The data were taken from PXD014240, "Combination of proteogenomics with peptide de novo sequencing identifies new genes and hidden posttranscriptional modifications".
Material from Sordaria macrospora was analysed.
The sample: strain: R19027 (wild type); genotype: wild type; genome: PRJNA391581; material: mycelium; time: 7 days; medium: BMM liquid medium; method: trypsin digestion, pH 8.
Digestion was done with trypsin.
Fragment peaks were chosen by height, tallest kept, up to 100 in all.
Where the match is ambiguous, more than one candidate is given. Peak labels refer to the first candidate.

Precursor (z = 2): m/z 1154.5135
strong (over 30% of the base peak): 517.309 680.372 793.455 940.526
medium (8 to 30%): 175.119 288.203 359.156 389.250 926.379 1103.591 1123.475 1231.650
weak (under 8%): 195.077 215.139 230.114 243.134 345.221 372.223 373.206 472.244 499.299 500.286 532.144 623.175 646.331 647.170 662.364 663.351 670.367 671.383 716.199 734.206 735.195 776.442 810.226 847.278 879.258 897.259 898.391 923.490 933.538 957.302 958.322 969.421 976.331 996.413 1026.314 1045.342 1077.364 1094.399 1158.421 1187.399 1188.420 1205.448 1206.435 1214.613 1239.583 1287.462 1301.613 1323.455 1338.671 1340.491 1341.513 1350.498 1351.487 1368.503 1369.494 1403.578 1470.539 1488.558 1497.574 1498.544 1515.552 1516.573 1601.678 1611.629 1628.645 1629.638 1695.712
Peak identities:
mz,ion
175.119,y1 +R
288.203,y2 +L
389.250,y3 +T
517.309,y4 +Q
680.372,y5 +Y
793.455,y6 +I
940.526,y7 +F
1103.591,y8 +Y
1231.650,y9 +Q
230.114,b2 +TQ
359.156,b3 +E
472.244,b4 +L
926.379,b8
1077.364,b9 +C[+47.9847]
1205.448,b10 +Q
1368.503,b11 +Y
1515.552,b12 +F
1628.645,b13 +I
372.223,y3-NH3
499.299,y4-H2O
500.286,y4-NH3
662.364,y5-H2O
663.351,y5-NH3
923.490,y7-NH3
1214.613,y9-NH3
1188.420,b10-NH3
1350.498,b11-H2O
1351.487,b11-NH3
1497.574,b12-H2O
1498.544,b12-NH3
1611.629,b13-NH3
898.391,a8
215.139,internal TL
243.134,internal EL
532.144,internal DHC[+47.9847]Q
1629.638,b13 M+1
Rank 1: TQELSDDHC[+47.9847]QYFIYQTLR
Confidence: 90%
Mods: trioxidation on C9 | Molecular formula: C99H146N26O36S | Mass error: +0.5 ppm | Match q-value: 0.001 | Neutral mass: 2307.012 Da